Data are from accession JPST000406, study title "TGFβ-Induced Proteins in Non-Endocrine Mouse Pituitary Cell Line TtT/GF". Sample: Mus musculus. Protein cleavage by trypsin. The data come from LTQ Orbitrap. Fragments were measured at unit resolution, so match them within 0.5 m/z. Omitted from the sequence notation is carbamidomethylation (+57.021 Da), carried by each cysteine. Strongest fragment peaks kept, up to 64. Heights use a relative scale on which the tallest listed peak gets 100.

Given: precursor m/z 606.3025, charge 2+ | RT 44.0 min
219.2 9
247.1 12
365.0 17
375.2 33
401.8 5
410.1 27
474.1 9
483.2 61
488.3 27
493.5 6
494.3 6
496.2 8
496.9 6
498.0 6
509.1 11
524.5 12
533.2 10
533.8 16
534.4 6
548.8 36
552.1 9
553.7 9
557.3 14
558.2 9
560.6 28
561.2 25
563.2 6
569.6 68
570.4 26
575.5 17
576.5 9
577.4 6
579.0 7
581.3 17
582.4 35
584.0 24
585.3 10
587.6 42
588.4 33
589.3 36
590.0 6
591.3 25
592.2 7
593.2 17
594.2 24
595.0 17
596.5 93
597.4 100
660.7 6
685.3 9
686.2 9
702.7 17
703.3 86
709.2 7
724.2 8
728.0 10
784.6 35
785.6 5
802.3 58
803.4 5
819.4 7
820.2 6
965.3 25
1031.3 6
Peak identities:
375.2 → y3
488.3 → y4
589.3 → y5
703.3 → y6
802.3 → y7
401.8 → y7(2+)
965.3 → y8
483.2 → y8(2+)
548.8 → y9(2+)
247.1 → b2
410.1 → b3
509.1 → b4
724.2 → b6
1031.3 → b9
685.3 → y6-H2O
819.4 → b7-H2O
219.2 → a2
597.4 → p-H2O(2+)
803.4 → y7+i
First choice: DMYVNTIGHR(+6.02) [confident, 99%]
Modified residues: a heavy SILAC label on R10; Bond coverage: 8 of 9; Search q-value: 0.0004; Protein's organism: Mus musculus